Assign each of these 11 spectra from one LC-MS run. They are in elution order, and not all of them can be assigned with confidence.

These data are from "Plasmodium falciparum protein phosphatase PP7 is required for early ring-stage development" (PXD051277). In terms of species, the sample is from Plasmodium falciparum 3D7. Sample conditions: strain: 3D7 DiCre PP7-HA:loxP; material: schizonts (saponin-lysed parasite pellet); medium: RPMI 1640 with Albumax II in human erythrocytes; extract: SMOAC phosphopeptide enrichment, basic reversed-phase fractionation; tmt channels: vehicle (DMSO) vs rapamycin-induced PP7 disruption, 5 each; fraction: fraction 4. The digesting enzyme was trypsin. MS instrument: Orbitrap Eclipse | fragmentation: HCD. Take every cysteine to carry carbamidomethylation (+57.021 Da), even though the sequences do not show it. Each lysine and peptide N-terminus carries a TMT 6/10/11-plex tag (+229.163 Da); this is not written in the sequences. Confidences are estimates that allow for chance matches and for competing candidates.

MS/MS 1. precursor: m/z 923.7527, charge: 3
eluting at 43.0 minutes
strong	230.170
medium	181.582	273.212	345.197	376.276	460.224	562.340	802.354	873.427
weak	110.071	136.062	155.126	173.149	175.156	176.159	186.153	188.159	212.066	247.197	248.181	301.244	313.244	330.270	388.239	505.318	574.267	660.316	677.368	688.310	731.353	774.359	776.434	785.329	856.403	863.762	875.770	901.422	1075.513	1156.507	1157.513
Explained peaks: [(230.170, "tag ion"), (345.197, "b_1+"), (376.276, "y_1+"), (460.224, "b_2+"), (505.318, "y_2+"), (562.340, "y_3+"), (574.267, "b_3+"), (660.316, "a_4+"), (677.368, "y_4+"), (688.310, "b_4+"), (774.359, "a_5+"), (776.434, "y_5+"), (785.329, "b_5-NH3+"), (802.354, "b_5+"), (873.427, "a_6+"), (901.422, "b_6+"), (1156.507, "b_9-CH4SO+"), (1157.513, "b_9-CH4SO+ isotope")]
Shortlist:
1. DDNNNVM[Oxidation]GDKSS[Phospho]CVDGEK selected as M+2 (possible, 55%)
2. DDNNNVM[Oxidation]GDKS[Phospho]SCVDGEK selected as M+2 (possible, 45%)
Neutral mass: 2768.236 Da (M+2 peak)

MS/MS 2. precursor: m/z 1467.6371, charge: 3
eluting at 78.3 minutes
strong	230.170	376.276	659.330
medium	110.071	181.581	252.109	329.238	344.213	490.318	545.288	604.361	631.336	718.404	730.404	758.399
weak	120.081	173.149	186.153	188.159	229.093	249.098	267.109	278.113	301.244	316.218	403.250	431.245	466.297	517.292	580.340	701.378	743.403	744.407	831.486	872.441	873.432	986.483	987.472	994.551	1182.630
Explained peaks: [(110.071, "imm. H"), (120.081, "imm. F"), (229.093, "internal NN"), (230.170, "tag ion"), (249.098, "internal EH-H2O"), (252.109, "internal HN"), (267.109, "internal EH"), (278.113, "internal NY"), (316.218, "a_1+"), (344.213, "b_1+"), (376.276, "y_1+"), (403.250, "a_2+"), (431.245, "b_2+"), (490.318, "y_2+"), (517.292, "a_3+"), (545.288, "b_3+"), (604.361, "y_3+"), (631.336, "a_4+"), (659.330, "b_4+"), (701.378, "y_4-NH3+"), (718.404, "y_4+"), (730.404, "a_5+"), (758.399, "b_5+"), (831.486, "y_5+"), (872.441, "b_6+"), (986.483, "b_7+"), (994.551, "y_6+"), (1182.630, "y_8+")]
Shortlist:
1. NSNNVNNSNNT[Phospho]GNSQNLFSDDEHNYN[Deamidated]STYINNNK selected as M+1 (unlikely, 15%)
2. NSNNVNNSNNT[Phospho]GNSQN[Deamidated]LFSDDEHNYNSTYINNNK selected as M+1 (unlikely, 10%)
3. NSNNVNNSNN[Deamidated]T[Phospho]GNSQNLFSDDEHNYNSTYINNNK selected as M+1 (unlikely, 10%)
4. NSNNVNNSNNT[Phospho]GN[Deamidated]SQNLFSDDEHNYNSTYINNNK selected as M+1 (unlikely, 10%)
5. other (possible, 55%)
Neutral mass: 4399.889 Da (M+1 peak)

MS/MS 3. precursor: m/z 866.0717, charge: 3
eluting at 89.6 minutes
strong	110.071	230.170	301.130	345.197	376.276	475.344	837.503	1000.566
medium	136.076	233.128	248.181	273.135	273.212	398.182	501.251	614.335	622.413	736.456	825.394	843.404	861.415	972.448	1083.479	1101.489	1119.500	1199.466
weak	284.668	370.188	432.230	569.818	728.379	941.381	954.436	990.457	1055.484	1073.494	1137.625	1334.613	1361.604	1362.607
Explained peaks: [(110.071, "imm. H"), (136.076, "imm. Y"), (230.170, "tag ion"), (273.135, "internal YH-CO"), (301.130, "internal YH"), (345.197, "b_1+"), (376.276, "y_1+"), (398.182, "internal PYH"), (432.230, "b_2+"), (475.344, "y_2+"), (501.251, "b_3-H3PO4+"), (614.335, "b_4-H3PO4+"), (622.413, "y_3+"), (728.379, "b_5-H3PO4+"), (736.456, "y_4+"), (837.503, "y_5+"), (843.404, "b_6-H3PO4+"), (941.381, "b_6+"), (972.448, "b_7-H3PO4+"), (1000.566, "y_6+"), (1101.489, "b_8-H3PO4+"), (1137.625, "y_7+"), (1199.466, "b_8+"), (1361.604, "b_10-H3PO4+"), (1362.607, "b_10-H3PO4+ isotope")]
Shortlist:
1. N[Deamidated]SS[Phospho]INDEEPYHYTNFVK (probable, 90%)
Monoisotopic mass: 2595.1936 Da | Share of listed intensity explained: 82% | Bonds covered: 11 of 16 | Neutral mass: 2595.193 Da

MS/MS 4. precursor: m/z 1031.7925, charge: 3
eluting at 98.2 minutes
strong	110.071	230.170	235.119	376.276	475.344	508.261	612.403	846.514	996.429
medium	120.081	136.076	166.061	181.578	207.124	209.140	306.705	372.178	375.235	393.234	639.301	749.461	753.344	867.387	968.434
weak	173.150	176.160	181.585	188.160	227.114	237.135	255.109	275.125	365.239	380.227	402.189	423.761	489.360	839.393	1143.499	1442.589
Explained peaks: [(110.071, "imm. H"), (120.081, "imm. F"), (136.076, "imm. Y"), (207.124, "internal PH-CO"), (209.140, "internal HV-CO"), (230.170, "tag ion"), (235.119, "internal PH"), (237.135, "internal HV"), (275.125, "internal HH"), (306.705, "y_3++"), (365.239, "a_1+"), (372.178, "internal PHH"), (375.235, "y_4++"), (376.276, "y_1+"), (393.234, "b_1+"), (423.761, "y_5++"), (475.344, "y_2+"), (508.261, "b_2+"), (612.403, "y_3+"), (639.301, "b_3+"), (749.461, "y_4+"), (753.344, "b_4+"), (839.393, "a_5+"), (846.514, "y_5+"), (867.387, "b_5+"), (968.434, "a_6+"), (996.429, "b_6+"), (1143.499, "b_7+")]
Shortlist:
1. YDMNNEFS[Phospho]NDENS[Phospho]ALIPHHVK selected as M+1 (probable, 95%)
Monoisotopic mass: 3091.3554 Da | Share of listed intensity explained: 89% | Bonds covered: 12 of 20 | Neutral mass: 3092.356 Da (M+1 peak)

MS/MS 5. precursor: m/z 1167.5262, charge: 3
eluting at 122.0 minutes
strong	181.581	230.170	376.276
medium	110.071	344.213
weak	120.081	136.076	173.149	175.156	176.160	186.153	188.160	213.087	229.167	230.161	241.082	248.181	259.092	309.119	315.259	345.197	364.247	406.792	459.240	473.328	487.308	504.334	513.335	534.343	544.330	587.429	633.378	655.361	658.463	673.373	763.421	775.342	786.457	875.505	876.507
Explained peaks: no assignments
Shortlist: none found
Neutral mass: 3499.557 Da

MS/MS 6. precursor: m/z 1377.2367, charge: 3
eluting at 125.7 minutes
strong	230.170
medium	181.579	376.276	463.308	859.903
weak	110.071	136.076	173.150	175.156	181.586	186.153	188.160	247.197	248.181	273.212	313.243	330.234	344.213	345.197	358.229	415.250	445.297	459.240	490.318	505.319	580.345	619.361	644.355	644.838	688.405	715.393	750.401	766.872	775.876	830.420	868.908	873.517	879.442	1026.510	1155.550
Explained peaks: [(136.076, "imm. Y"), (230.170, "tag ion"), (345.197, "b_1+"), (376.276, "y_1+"), (459.240, "b_2+"), (505.319, "y_2+"), (619.361, "y_3+"), (750.401, "y_4+"), (775.876, "b_10-H3PO4++"), (868.908, "b_12-H3PO4++"), (873.517, "b_4+"), (879.442, "y_5+"), (1026.510, "y_6+"), (1155.550, "y_7+")]
Shortlist:
1. DNGKYS[Phospho]NSEDADM[Oxidation]VGY[Phospho]ES[Phospho]ANIEFEMNEK (possible, 50%)
2. DNGKYSNS[Phospho]EDADM[Oxidation]VGY[Phospho]ES[Phospho]ANIEFEMNEK (unlikely, 35%)
3. other (unlikely, 15%)
Neutral mass: 4128.688 Da

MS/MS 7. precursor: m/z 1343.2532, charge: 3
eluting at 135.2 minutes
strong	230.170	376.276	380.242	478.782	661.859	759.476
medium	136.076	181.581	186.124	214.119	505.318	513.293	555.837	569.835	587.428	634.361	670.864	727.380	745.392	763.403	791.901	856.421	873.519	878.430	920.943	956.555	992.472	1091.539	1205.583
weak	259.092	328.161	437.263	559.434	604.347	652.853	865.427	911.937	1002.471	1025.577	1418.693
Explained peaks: [(136.076, "imm. Y"), (186.124, "internal VN-CO"), (214.119, "internal VN"), (230.170, "tag ion"), (259.092, "internal EE"), (328.161, "internal NVN"), (376.276, "y_1+"), (380.242, "b_3++"), (437.263, "b_4++"), (478.782, "b_5-H3PO4++"), (505.318, "y_2+"), (559.434, "a_1+"), (587.428, "b_1+"), (634.361, "y_3+"), (745.392, "y_4-H2O+"), (759.476, "b_3+"), (763.403, "y_4+"), (873.519, "b_4+"), (878.430, "y_5+"), (956.555, "b_5-H3PO4+"), (992.472, "y_6+"), (1091.539, "y_7+"), (1205.583, "y_8+"), (1418.693, "y_10+")]
Shortlist:
1. KGDNT[Phospho]S[Phospho]LS[Phospho]DMEEEYVNVNVNVNDEEEK (possible, 55%)
2. KGDNT[Phospho]SLS[Phospho]DMEEEY[Phospho]VNVNVNVNDEEEK (unlikely, 25%)
3. KGDNT[Phospho]S[Phospho]LSDMEEEY[Phospho]VNVNVNVNDEEEK (unlikely, 15%)
Neutral mass: 4026.738 Da

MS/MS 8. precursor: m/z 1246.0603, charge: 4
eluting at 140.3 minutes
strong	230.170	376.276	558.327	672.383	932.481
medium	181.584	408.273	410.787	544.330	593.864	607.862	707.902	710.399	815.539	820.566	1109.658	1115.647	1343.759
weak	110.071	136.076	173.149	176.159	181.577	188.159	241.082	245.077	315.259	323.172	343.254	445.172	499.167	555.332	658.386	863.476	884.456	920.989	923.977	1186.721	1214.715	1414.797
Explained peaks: [(136.076, "imm. Y"), (230.170, "tag ion"), (245.077, "internal DE"), (315.259, "a_1+"), (343.254, "b_1+"), (376.276, "y_1+"), (408.273, "b_3++"), (410.787, "y_3++"), (555.332, "y_6++"), (558.327, "b_6++"), (607.862, "b_7++"), (672.383, "b_8++"), (707.902, "b_9++"), (710.399, "y_8++"), (815.539, "b_3+"), (820.566, "y_3+"), (863.476, "b_12-H3PO4++"), (920.989, "b_13-H3PO4++"), (932.481, "y_12-H3PO4++"), (1109.658, "y_6+"), (1115.647, "b_6+"), (1186.721, "a_7+"), (1214.715, "b_7+"), (1343.759, "b_8+"), (1414.797, "b_9+")]
Shortlist:
1. LKDEGNVEALT[Phospho]DDGEEGS[Phospho]INEADPYS[Phospho]DYFSSDSKK (likely, 80%)
2. other (unlikely, 20%)
Neutral mass: 4980.212 Da

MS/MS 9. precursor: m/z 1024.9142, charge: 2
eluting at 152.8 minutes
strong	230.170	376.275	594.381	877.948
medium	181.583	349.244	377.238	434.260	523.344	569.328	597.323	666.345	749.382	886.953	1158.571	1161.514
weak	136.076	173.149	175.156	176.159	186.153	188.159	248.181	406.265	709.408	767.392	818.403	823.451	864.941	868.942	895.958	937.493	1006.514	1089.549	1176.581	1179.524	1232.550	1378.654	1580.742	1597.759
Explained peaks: [(136.076, "imm. Y"), (230.170, "tag ion"), (349.244, "a_1+"), (376.275, "y_1+"), (377.238, "b_1+"), (406.265, "a_2+"), (434.260, "b_2+"), (523.344, "y_2+"), (569.328, "a_3+"), (594.381, "y_3+"), (597.323, "b_3+"), (666.345, "b_4-H3PO4+"), (709.408, "y_4+"), (823.451, "y_5+"), (937.493, "y_6+"), (1006.514, "y_7-H3PO4+")]
Shortlist:
1. FGYS[Phospho]T[Phospho]S[Phospho]NNDAFK (confident, 99%)
Monoisotopic mass: 2047.8137 Da | Share of listed intensity explained: 62% | Bonds covered: 9 of 11 | Neutral mass: 2047.814 Da

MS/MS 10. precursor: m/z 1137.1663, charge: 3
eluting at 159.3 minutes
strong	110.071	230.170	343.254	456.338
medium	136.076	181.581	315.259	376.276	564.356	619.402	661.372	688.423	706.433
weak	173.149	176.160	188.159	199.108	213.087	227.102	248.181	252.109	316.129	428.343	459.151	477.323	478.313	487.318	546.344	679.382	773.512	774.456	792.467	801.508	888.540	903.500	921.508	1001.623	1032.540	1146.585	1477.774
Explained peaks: [(110.071, "imm. H"), (136.076, "imm. Y"), (199.108, "internal EP-CO"), (227.102, "internal EP"), (230.170, "tag ion"), (252.109, "internal HN"), (315.259, "a_1+"), (343.254, "b_1+"), (428.343, "a_2+"), (456.338, "b_2+"), (477.323, "y_2+"), (546.344, "y_3-H2O+"), (564.356, "y_3+"), (619.402, "b_3+"), (661.372, "y_4-H2O+"), (679.382, "y_4+"), (688.423, "b_4-H2O+"), (706.433, "b_4+"), (774.456, "y_5-H2O+"), (792.467, "y_5+"), (801.508, "b_5-H2O+"), (888.540, "b_6-H3PO4+"), (903.500, "y_6-H2O+"), (921.508, "y_6+"), (1001.623, "b_7-H3PO4+"), (1032.540, "y_7-H2O+"), (1146.585, "y_8-H2O+")]
Shortlist:
1. LLYSIS[Phospho]LES[Phospho]Y[Phospho]DEPEHNEELDSKT (probable, 85%)
2. other (unlikely, 15%)
Monoisotopic mass: 3408.4746 Da | Share of listed intensity explained: 79% | Bonds covered: 9 of 22 | Neutral mass: 3408.477 Da

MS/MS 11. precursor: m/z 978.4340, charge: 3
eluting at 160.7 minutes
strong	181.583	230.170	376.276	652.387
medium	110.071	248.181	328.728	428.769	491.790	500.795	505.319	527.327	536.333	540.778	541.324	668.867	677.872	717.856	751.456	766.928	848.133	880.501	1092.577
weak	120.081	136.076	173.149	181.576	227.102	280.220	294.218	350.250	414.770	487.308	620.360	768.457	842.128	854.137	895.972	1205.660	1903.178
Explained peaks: [(120.081, "imm. F"), (230.170, "tag ion"), (294.218, "b_1++"), (328.728, "b_2-H3PO4++"), (376.276, "y_1+"), (428.769, "b_4-H3PO4++"), (487.308, "y_2-H2O+"), (505.319, "y_2+"), (540.778, "b_6-H3PO4++"), (652.387, "y_3+"), (751.456, "y_4+"), (880.501, "y_5+"), (1092.577, "y_7-H3PO4+"), (1205.660, "y_8-H3PO4+")]
Shortlist:
1. KS[Phospho]AEGS[Phospho]VAS[Phospho]DIT[Phospho]EEVFEK (confident, 99%)
Monoisotopic mass: 2932.2807 Da | Share of listed intensity explained: 49% | Bonds covered: 6 of 17 | Neutral mass: 2932.280 Da